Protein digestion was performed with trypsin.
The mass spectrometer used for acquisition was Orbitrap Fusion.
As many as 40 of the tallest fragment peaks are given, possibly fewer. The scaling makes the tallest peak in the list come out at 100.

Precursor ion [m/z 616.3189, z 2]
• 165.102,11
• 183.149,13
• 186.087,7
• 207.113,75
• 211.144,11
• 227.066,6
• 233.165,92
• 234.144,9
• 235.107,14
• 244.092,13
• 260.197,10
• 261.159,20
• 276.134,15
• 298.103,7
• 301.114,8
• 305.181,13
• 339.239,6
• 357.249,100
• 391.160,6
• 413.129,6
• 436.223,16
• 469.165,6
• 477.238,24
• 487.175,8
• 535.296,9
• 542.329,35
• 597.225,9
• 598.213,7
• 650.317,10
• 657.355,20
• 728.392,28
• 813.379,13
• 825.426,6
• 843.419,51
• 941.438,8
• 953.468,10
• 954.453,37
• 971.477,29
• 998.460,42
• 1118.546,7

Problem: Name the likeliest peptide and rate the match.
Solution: LFQDADGQPLK (confident)

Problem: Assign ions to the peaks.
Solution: int. PL-CO at 183.149, int. GQ at 186.087, int. PL at 211.144, a2 at 233.165, int. QD at 244.092, y2 at 260.197, b2 at 261.159, int. FQ at 276.134, int. DGQ at 301.114, y3-H2O at 339.239, y3 at 357.249, int. FQD at 391.160, y9-H2O(2+) at 477.238, y5 at 542.329, y6 at 657.355, y7 at 728.392, y8 at 843.419, y9-H2O at 953.468, y9-NH3 at 954.453, y9 at 971.477, y10 at 1118.546
Further peaks fit a co-eluting peptide: AYGGAYDVMASK, charge 2, m/z 616.78; its peaks: y2 at 234.144, b2 at 235.107, y3 at 305.181, y4 at 436.223, y6 at 650.317, y7 at 813.379, y9 at 941.438, y10 at 998.460